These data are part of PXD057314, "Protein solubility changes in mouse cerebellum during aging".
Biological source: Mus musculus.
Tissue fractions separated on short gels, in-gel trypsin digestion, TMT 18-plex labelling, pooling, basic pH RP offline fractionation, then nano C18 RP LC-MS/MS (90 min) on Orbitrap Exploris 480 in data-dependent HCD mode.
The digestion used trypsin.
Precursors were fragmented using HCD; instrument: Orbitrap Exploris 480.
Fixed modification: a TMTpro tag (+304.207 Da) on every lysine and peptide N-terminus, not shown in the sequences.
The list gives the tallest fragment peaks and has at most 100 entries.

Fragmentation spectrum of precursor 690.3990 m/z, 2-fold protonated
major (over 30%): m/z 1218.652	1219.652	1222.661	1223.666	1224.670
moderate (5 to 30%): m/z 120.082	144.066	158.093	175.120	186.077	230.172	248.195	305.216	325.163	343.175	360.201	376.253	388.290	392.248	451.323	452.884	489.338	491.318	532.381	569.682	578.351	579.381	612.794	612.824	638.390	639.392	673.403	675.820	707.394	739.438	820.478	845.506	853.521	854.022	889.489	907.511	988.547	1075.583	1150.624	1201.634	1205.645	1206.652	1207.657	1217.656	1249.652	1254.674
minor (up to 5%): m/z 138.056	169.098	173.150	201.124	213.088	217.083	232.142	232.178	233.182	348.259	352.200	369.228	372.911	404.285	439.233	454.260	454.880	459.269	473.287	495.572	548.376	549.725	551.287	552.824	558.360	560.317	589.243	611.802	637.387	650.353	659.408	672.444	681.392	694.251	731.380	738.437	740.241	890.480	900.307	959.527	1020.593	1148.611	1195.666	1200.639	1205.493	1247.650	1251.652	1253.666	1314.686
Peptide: SVSELSLQGR [0.99]
Modified residues: only the fixed ones
Matched intensity: 20%
Bond coverage: 9 of 9
Taxon: Mus musculus
Precursor neutral mass: 1378.783 Da
Order not fixed by the main ion series: none
Labelled peaks:
ion	m/z
b4+	707.394
y6+	673.403
y1+	175.120
b6+	907.511
whole tag	305.216
b5+	820.478
b1+	392.248
y9+	988.547
b2+	491.318
y1-NH3+	158.093
y3-NH3+	343.175
b3+	578.351
y3+	360.201
parent-H2O++	681.392
y5+	560.317
y2+	232.142
b7+	1020.593
y4+	473.287